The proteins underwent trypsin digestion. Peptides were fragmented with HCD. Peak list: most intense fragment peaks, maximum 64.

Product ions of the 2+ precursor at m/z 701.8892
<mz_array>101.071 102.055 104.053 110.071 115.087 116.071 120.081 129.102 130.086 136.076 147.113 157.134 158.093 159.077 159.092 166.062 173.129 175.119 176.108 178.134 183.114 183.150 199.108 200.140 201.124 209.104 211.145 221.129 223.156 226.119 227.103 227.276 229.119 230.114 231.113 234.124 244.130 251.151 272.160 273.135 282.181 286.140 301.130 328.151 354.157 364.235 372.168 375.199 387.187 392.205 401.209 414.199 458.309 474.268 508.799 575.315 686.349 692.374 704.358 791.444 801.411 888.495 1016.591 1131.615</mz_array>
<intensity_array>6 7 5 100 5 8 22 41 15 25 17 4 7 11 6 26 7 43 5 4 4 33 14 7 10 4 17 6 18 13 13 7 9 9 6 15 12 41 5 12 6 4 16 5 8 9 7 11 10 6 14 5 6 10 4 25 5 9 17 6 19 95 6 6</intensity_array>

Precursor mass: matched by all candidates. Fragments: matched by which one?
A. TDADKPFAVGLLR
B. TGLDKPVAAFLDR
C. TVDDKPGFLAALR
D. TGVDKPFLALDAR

B
In terms of matched b and y ions, the counts are 2 for A, 10 for B, 2 for C and 3 for D.

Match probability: 99%
Explained peaks: {"y_8+": 888.495, "y_1+": 175.119, "imm. F": 120.081, "b_2+": 159.077, "b_4+": 387.187, "y_6+": 692.374, "y_1-NH3+": 158.093, "y_9+": 1016.591, "y_10+": 1131.615, "y_7+": 791.444, "b_3+": 272.160, "internal GLD": 286.140, "y_9++": 508.799}